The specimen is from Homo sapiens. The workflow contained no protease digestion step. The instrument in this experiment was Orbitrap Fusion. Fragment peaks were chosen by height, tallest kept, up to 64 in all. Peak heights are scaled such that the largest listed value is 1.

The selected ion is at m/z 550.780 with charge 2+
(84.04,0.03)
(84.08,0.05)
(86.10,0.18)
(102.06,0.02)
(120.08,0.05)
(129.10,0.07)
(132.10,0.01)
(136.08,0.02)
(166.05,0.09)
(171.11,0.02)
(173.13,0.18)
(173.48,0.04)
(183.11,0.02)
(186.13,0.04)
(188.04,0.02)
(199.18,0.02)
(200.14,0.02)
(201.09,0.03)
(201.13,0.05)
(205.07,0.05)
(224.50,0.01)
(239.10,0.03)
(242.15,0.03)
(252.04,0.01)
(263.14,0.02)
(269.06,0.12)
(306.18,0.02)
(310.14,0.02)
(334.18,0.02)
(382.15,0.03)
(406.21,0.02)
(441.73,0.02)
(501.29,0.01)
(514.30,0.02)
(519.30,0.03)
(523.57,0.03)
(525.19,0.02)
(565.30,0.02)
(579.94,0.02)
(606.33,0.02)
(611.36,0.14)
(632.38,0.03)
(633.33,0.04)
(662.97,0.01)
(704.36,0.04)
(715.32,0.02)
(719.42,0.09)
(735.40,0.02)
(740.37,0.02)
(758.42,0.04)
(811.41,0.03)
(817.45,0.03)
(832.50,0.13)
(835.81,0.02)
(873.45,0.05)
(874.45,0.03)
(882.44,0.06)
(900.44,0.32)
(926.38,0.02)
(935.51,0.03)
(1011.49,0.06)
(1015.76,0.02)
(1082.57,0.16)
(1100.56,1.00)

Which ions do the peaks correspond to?
y1 166.05, y2 269.06, y3 382.15, y6 715.32, y8 900.44, b2 201.13, b6 606.33, b7 719.42, b8 832.50, b9 935.51, y1-CH4SO 102.06, y2-CH4SO 205.07, b2-H2O 183.11, a2 173.13, precursor 1100.56, internal-YGI 334.18, K-NH3 immonium 84.08, L/I immonium 86.10, Y immonium 136.08

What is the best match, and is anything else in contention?
SLGKYGIICM[Oxidation]
ID confidence: confident

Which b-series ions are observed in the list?
b2, b6, b7, b8 and b9.

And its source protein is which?
Large ribosomal subunit protein uL30 (RPL7, P18124), residues 178 to 187.

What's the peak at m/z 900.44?
m/z 900.44 is assigned as y8, that is, the last 8 residues (GKYGIICM), charge 1+.